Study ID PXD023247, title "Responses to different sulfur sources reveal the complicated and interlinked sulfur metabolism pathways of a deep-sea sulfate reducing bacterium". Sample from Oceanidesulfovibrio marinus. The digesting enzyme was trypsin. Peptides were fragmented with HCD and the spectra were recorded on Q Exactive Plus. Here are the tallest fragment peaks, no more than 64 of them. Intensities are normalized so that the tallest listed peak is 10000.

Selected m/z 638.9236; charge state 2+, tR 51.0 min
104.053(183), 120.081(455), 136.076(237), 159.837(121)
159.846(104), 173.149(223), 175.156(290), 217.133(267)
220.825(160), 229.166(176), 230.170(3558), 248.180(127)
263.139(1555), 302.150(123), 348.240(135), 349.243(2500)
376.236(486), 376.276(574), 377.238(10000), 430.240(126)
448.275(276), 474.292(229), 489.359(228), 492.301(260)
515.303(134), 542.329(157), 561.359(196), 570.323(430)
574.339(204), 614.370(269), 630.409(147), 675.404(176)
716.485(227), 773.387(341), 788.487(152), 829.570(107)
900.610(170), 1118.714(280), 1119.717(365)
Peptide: [+229.1629]-FAINILK[+229.1629] (confident)
Calculated mass: 1275.8320 Da; Mass error: +0.5 ppm; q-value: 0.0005
Assigned peaks:
b1	377.238
whole tag	230.170
a1	349.243
y1	376.276
immonium F	120.081
b2	448.275
y2	489.359
y4	716.485
b3	561.359
b4	675.404
y6	900.610
b5	788.487
parent-NH3^2	630.409
y5	829.570